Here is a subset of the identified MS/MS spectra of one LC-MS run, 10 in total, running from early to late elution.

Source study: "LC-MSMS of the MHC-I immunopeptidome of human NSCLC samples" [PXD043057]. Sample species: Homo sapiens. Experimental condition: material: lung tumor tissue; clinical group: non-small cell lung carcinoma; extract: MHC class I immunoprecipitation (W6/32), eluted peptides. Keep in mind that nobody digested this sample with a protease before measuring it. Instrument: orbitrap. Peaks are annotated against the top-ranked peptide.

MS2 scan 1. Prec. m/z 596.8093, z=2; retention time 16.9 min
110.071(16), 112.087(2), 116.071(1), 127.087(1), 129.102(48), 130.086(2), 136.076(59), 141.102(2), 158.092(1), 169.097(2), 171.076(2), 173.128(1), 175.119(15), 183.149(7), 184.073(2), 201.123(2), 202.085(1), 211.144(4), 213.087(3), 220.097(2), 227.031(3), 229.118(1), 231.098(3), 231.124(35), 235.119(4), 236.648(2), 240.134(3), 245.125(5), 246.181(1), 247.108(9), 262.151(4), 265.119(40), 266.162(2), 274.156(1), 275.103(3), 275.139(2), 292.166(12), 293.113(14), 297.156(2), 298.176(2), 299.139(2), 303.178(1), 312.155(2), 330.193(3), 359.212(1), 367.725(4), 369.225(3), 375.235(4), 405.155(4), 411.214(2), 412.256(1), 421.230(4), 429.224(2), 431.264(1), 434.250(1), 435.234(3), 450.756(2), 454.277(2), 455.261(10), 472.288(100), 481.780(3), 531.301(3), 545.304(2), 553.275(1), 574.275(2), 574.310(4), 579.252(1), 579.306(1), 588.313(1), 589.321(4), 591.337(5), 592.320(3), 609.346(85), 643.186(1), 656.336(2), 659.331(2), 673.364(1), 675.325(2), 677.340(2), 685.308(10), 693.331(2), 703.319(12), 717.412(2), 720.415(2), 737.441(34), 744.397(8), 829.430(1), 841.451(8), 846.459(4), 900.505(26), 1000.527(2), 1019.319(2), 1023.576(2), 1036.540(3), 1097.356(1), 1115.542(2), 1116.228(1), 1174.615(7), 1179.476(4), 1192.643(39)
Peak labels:
175.119,y1
262.151,y2
375.235,y3
472.288,y4
236.648,y4^2
609.346,y5
737.441,y6
369.225,y6^2
900.505,y7
450.756,y7^2
293.113,b2
158.092,y1-NH3
245.125,y2-NH3
454.277,y4-H2O
455.261,y4-NH3
591.337,y5-H2O
592.320,y5-NH3
720.415,y6-NH3
275.103,b2-H2O
703.319,b5-H2O
265.119,a2
173.128,int IS-CO
183.149,int PI-CO
201.123,int IS
211.144,int PI
235.119,int HP
266.162,int KH
292.166,int YK
298.176,int PIS
429.224,int YKH
435.234,int HPIS
110.071,imm(H)
112.087,imm(R-NH3)
136.076,imm(Y)
Sequence: EYYKHPISR
Est. probability: 0.99
Theoretical neutral mass: 1191.6037 Da | Taxon: Homo sapiens | Neutral mass: 1191.604 Da | Order not fixed by the main ion series: E1-Y2
Looks chimeric with: STYPAQNGQVK (2+, m/z 596.80): y2 246.181, y4 431.264, y5 545.304, y6 673.364, y7 744.397, y8 841.451

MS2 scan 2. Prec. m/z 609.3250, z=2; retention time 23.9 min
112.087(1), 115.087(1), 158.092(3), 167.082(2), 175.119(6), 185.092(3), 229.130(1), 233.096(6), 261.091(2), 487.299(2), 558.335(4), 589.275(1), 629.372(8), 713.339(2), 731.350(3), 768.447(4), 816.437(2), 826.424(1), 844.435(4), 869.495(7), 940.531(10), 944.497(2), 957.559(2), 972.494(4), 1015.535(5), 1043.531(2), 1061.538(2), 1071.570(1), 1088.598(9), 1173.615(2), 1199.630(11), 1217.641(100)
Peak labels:
175.119,y1
487.299,y4
558.335,y5
629.372,y6
957.559,y9
1088.598,y10
261.091,b2
589.275,b5
731.350,b7
844.435,b8
972.494,b9
1043.531,b10
158.092,y1-NH3
229.130,y2-NH3
768.447,y7-NH3
869.495,y8-NH3
940.531,y9-NH3
1071.570,y10-NH3
713.339,b7-H2O
826.424,b8-H2O
233.096,a2
816.437,a8
944.497,a9
1015.535,a10
1217.641,precursor
112.087,imm(R-NH3)
Sequence: EMATRAALQAR
Est. probability: 0.99
Theoretical neutral mass: 1216.6346 Da | Taxon: Homo sapiens | Neutral mass: 1216.635 Da | Order not fixed by the main ion series: A3-R5

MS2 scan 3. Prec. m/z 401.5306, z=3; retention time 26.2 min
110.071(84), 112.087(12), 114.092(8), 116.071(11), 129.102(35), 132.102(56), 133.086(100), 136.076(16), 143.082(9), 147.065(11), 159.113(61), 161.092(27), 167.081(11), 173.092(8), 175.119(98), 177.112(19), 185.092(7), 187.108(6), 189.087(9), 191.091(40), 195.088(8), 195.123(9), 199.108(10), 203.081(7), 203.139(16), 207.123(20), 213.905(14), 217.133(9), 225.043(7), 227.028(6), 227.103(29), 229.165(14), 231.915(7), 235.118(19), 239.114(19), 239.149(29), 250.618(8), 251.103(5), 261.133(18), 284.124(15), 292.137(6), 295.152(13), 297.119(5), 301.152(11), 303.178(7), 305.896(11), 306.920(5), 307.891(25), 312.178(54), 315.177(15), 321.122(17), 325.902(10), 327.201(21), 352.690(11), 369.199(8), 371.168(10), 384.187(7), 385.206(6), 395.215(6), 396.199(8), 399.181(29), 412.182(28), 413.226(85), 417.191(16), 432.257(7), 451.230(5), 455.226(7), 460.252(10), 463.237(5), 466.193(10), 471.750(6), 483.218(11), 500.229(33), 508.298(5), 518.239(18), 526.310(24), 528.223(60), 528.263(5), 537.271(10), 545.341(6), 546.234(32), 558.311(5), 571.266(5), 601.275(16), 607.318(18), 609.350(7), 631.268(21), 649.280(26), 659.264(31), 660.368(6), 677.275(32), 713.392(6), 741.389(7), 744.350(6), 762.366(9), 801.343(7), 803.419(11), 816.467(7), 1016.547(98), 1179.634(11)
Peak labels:
175.119,y1
312.178,y2
413.226,y3
526.310,y4
471.750,y7^2
537.271,y8^2
417.191,b3
546.234,b4
677.275,b5
295.152,y2-NH3
395.215,y3-H2O
396.199,y3-NH3
508.298,y4-H2O
463.237,y7-NH3^2
528.263,y8-H2O^2
399.181,b3-H2O
528.223,b4-H2O
659.264,b5-H2O
518.239,a4
649.280,a5
110.071,imm(H)
112.087,imm(R-NH3)
Sequence: EMREMLTHR
Est. probability: 0.99
Theoretical neutral mass: 1201.5696 Da | Taxon: Homo sapiens | Neutral mass: 1201.570 Da | Order not fixed by the main ion series: none

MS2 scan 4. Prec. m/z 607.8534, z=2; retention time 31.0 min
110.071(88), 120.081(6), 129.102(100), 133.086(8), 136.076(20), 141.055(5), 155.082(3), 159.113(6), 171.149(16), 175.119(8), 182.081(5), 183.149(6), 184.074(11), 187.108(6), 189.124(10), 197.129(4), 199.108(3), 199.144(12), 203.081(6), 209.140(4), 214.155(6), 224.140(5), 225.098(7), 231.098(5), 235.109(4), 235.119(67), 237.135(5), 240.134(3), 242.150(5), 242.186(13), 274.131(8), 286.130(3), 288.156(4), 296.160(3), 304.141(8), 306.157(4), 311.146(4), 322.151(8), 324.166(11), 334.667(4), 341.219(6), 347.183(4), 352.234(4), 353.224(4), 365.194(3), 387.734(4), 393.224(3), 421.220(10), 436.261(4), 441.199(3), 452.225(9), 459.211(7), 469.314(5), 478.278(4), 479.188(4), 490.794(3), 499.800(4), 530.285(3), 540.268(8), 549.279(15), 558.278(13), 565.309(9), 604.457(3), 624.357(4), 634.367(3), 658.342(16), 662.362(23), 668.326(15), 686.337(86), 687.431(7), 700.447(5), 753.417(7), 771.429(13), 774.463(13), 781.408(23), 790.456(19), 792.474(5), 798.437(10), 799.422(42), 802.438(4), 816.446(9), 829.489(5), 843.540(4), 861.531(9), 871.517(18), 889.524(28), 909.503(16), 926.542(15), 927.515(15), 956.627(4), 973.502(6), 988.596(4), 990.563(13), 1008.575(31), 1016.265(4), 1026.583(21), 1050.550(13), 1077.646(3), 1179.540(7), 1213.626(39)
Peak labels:
189.124,y2
490.794,y9^2
1077.646,y10
235.119,b2
322.151,b3
459.211,b4
558.278,b5
686.337,b6
799.422,b7
927.515,b8
1026.583,b9
304.141,b3-H2O
441.199,b4-H2O
540.268,b5-H2O
668.326,b6-H2O
334.667,b6-H2O^2
781.408,b7-H2O
909.503,b8-H2O
1008.575,b9-H2O
530.285,a5
658.342,a6
771.429,a7
306.157,int SHV-H2O
324.166,int SHV
341.219,int VQL
365.194,int HVQ
421.220,int PSHV
452.225,int SHVQ
469.314,int VQLK
478.278,int HVQL
549.279,int PSHVQ
662.362,int PSHVQL
110.071,imm(H)
Sequence: HPSHVQLKVVA
Est. probability: 0.99
Theoretical neutral mass: 1213.6931 Da | Taxon: Homo sapiens | Neutral mass: 1213.692 Da | Order not fixed by the main ion series: V10-A11

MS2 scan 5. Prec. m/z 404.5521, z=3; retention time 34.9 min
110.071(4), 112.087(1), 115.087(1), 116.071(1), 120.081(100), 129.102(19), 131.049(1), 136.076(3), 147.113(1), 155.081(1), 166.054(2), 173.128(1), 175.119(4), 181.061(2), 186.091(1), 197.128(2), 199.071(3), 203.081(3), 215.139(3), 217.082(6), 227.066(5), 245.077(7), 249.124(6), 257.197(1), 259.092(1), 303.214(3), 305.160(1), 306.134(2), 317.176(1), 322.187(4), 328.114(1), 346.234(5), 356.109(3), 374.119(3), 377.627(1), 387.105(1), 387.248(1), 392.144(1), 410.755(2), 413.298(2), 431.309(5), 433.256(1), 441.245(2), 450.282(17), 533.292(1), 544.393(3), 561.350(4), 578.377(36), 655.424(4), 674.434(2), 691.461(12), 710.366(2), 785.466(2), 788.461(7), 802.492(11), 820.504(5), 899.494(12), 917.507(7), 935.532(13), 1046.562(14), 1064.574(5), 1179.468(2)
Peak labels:
322.187,y2
450.282,y3
578.377,y4
691.461,y5
346.234,y5^2
820.504,y6
410.755,y6^2
935.532,y7
1064.574,y8
392.144,b3
1046.562,b8
305.160,y2-NH3
433.256,y3-NH3
561.350,y4-NH3
674.434,y5-NH3
802.492,y6-H2O
249.124,a2
217.082,int ED-CO
227.066,int ED-H2O
245.077,int ED
257.197,int KK
356.109,int EDE-H2O
374.119,int EDE
413.298,int KKR
112.087,imm(R-NH3)
120.081,imm(F)
Sequence: FEDEIKKRF
Est. probability: 0.99
Theoretical neutral mass: 1210.6346 Da | Taxon: Homo sapiens | Neutral mass: 1210.634 Da | Order not fixed by the main ion series: none

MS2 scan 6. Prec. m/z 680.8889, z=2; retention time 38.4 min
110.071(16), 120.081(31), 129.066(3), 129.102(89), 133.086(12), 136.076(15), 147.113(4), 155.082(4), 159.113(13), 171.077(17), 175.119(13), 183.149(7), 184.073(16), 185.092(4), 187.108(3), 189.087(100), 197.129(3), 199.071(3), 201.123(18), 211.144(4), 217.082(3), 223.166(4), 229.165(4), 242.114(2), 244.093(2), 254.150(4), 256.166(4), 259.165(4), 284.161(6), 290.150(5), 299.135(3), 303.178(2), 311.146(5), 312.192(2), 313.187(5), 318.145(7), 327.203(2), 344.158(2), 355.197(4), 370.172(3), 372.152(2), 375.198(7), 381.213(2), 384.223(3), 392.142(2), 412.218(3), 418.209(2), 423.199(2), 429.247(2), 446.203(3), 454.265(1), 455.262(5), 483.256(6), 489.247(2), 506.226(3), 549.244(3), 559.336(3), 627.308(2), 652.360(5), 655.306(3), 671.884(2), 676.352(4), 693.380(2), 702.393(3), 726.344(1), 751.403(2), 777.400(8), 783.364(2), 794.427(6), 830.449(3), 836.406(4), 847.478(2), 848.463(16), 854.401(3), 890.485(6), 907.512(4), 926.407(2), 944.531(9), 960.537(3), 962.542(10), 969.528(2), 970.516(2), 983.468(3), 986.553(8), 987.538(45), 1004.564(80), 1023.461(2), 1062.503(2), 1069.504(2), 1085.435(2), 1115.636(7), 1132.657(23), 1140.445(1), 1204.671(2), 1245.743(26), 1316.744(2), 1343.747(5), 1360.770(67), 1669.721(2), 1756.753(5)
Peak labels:
175.119,y1
303.178,y2
693.380,y5
794.427,y6
907.512,y7
1004.564,y8
1132.657,y9
1245.743,y10
454.265,b4
676.352,y5-NH3
777.400,y6-NH3
890.485,y7-NH3
986.553,y8-H2O
987.538,y8-NH3
1115.636,y9-NH3
201.123,a2
671.884,precursor-H2O^2
1360.770,precursor
312.192,int PLT
702.393,int PLTSFR
120.081,imm(F)
Sequence: DIKPLTSFRQR
Est. probability: 0.99
Theoretical neutral mass: 1359.7623 Da | Taxon: Homo sapiens | Neutral mass: 1359.763 Da | Order not fixed by the main ion series: S7-R9

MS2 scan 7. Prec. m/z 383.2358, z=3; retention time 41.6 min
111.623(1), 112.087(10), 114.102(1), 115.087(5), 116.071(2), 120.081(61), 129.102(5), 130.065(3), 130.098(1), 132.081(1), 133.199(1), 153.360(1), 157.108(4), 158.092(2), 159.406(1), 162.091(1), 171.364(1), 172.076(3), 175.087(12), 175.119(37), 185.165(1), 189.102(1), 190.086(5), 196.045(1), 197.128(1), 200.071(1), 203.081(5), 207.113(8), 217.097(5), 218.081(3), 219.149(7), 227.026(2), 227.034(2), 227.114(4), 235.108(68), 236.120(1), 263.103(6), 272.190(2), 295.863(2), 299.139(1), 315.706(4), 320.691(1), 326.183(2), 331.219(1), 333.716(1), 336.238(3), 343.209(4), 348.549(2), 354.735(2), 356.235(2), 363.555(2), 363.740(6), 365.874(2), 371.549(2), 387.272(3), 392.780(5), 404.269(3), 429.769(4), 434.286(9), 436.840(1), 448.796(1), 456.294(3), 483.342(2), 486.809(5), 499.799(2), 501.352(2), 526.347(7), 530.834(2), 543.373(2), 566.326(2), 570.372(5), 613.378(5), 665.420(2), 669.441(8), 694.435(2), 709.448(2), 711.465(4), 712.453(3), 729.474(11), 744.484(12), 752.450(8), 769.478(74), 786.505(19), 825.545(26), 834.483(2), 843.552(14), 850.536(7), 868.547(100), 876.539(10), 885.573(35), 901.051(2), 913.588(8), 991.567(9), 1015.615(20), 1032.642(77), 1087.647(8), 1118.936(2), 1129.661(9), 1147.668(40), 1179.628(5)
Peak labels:
175.119,y1
331.219,y2
543.373,y4
272.190,y4^2
336.238,y5^2
392.780,y6^2
913.588,y7
530.834,y8^2
235.108,b2
157.108,y1-H2O
158.092,y1-NH3
526.347,y4-NH3
217.097,b2-H2O
207.113,a2
112.087,imm(R-NH3)
120.081,imm(F)
Sequence: SFELKIVRR
Est. probability: 0.99
Theoretical neutral mass: 1146.6873 Da | Taxon: Homo sapiens | Neutral mass: 1146.686 Da | Order not fixed by the main ion series: I6-V7

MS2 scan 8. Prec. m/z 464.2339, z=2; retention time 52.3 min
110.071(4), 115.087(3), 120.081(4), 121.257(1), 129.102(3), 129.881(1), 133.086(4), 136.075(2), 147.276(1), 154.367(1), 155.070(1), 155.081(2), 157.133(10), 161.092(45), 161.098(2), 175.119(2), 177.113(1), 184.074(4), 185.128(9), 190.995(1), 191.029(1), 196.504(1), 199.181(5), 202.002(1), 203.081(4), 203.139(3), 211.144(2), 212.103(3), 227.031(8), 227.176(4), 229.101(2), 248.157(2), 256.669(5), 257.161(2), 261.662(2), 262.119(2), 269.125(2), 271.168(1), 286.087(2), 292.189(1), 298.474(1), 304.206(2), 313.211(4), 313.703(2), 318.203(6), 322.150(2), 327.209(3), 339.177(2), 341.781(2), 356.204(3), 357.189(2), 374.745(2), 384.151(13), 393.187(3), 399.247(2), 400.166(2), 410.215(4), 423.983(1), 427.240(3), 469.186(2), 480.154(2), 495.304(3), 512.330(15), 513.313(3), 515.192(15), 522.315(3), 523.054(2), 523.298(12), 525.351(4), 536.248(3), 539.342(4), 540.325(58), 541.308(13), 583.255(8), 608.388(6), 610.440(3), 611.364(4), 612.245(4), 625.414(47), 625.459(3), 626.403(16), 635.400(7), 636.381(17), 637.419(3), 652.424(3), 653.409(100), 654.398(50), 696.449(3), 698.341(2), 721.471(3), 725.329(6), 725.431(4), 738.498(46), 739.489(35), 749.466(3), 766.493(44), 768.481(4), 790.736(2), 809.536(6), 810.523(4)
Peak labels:
203.139,y2
229.101,b2
400.166,b4
515.192,b5
612.245,b6
725.329,b7
185.128,y2-H2O
Sequence: MPNGDPLLA
Est. probability: 0.90
Theoretical neutral mass: 926.4532 Da | Taxon: Homo sapiens | Neutral mass: 926.453 Da | Order not fixed by the main ion series: M1-P2, N3-G4, L8-A9

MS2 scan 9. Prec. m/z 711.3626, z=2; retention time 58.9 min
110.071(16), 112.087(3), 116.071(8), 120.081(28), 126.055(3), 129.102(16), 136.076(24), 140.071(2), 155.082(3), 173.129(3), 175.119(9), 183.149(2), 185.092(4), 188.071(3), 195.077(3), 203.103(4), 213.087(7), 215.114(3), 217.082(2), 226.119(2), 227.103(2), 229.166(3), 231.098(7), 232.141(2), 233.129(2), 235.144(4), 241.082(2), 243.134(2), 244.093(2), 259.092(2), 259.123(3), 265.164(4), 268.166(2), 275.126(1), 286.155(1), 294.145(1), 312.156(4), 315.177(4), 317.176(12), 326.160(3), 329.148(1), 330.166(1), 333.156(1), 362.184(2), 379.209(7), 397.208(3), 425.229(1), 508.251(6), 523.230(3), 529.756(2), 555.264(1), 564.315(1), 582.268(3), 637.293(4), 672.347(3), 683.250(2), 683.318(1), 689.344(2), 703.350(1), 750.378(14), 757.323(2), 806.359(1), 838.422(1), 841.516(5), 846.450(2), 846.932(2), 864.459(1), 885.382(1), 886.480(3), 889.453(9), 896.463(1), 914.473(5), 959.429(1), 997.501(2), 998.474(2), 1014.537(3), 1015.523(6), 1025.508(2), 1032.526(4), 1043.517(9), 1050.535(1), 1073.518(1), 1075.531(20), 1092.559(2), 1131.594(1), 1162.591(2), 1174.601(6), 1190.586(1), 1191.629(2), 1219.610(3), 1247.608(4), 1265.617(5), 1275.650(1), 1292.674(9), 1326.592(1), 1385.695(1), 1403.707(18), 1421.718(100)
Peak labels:
175.119,y1
232.141,y2
379.209,y3
508.251,y4
637.293,y5
750.378,y6
1092.559,y8
1191.629,y9
1292.674,y10
231.098,b2
330.166,b3
672.347,b5
914.473,b7
1043.517,b8
1190.586,b9
1247.608,b10
215.114,y2-NH3
362.184,y3-NH3
889.453,y7-NH3
1075.531,y8-NH3
1174.601,y9-NH3
1275.650,y10-NH3
213.087,b2-H2O
312.156,b3-H2O
896.463,b7-H2O
1025.508,b8-H2O
203.103,a2
886.480,a7
1015.523,a8
1162.591,a9
1219.610,a10
1421.718,precursor
112.087,imm(R-NH3)
120.081,imm(F)
Sequence: ETVWRLEEFGR
Est. probability: 0.99
Theoretical neutral mass: 1420.7099 Da | Taxon: Homo sapiens | Neutral mass: 1420.711 Da | Order not fixed by the main ion series: W4-R5

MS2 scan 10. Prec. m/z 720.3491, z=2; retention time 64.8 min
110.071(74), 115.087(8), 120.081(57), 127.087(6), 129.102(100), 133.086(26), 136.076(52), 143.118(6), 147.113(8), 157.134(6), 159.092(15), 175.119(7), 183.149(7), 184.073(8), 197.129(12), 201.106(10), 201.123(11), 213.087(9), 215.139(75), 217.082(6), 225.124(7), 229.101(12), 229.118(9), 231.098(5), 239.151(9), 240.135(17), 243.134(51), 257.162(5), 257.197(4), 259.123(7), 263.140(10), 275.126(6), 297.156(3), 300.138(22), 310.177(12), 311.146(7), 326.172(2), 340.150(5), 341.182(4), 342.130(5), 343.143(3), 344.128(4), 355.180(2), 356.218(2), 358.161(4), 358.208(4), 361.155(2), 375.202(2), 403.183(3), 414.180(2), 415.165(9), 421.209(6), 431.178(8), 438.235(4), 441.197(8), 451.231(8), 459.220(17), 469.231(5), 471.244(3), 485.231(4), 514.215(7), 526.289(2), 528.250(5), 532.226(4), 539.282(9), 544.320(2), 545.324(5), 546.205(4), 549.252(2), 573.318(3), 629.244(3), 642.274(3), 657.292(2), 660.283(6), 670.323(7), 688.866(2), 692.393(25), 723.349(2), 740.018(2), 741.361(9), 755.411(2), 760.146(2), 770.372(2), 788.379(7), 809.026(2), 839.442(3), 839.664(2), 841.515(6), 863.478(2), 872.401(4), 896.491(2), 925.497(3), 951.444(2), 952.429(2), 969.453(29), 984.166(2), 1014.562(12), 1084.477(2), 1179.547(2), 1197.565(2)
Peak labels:
310.177,y2
438.235,y3
539.282,y4
670.323,y5
741.361,y6
872.401,y7
969.453,y8
485.231,y8^2
1084.477,y9
1197.565,y10
243.134,b2
356.218,b3
471.244,b4
770.372,b7
421.209,y3-NH3
723.349,y6-H2O
951.444,y8-H2O
952.429,y8-NH3
1179.547,y10-H2O
225.124,b2-H2O
215.139,a2
300.138,int PMA
326.172,int LDP
340.150,int ELD-H2O
343.143,int MTQ-H2O
344.128,int DPM
358.161,int ELD
358.208,int TQK
361.155,int MTQ
415.165,int DPMA
431.178,int PMAM
532.226,int PMAMT
660.283,int PMAMTQ
136.076,imm(Y)
Sequence: LELDPMAMTQKY
Est. probability: 0.99
Theoretical neutral mass: 1438.6836 Da | Taxon: Homo sapiens | Neutral mass: 1438.684 Da | Order not fixed by the main ion series: L1-E2, K11-Y12